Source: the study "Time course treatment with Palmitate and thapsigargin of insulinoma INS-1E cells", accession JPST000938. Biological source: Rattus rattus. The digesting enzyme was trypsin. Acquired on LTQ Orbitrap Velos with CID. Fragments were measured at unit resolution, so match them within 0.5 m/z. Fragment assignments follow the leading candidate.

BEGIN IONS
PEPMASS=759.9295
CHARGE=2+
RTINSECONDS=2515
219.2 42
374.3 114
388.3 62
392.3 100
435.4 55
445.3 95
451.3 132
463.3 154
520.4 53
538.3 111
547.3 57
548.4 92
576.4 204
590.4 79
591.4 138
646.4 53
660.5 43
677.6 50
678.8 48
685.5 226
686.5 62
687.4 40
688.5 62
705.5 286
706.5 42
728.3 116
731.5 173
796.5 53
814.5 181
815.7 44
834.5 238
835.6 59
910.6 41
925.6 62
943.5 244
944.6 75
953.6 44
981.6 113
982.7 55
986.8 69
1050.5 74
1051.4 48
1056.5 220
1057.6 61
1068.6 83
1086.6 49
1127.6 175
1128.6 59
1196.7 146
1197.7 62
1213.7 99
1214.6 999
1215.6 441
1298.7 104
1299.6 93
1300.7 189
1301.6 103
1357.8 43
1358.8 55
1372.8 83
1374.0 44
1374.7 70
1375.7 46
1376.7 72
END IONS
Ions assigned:
- y1, 451.3
- y2, 538.3
- y3, 685.5
- y4, 814.5
- y5, 943.5
- y6, 1056.5
- y7, 1127.6
- b1, 392.3
- b2, 463.3
- b3, 576.4
- b4, 705.5
- b5, 834.5
- b6, 981.6
- b7, 1068.6
- y2-H2O, 520.4
- y4-H2O, 796.5
- y5-H2O, 925.6
- b2-H2O, 445.3
- b7-H2O, 1050.5
- a2, 435.4
- a3, 548.4
- a6, 953.6
- y3 iso1, 686.5
- b4 iso1, 706.5
- y4 iso1, 815.7
- b5 iso1, 835.6
- y5 iso1, 944.6
- b6 iso1, 982.7
- b7-H2O iso1, 1051.4
- y6 iso1, 1057.6
- y7 iso1, 1128.6
Potential peptides:
- (+304.21)-SALEEFSK(+304.21) (prob. 99%)
Formula: C54[13C]14H111N15[15N]2O21
Monoisotopic mass: 1517.8551 Da
Precursor mass error: -7.0 ppm
Neutral mass: 1517.844 Da
Order not shown by the fragments: none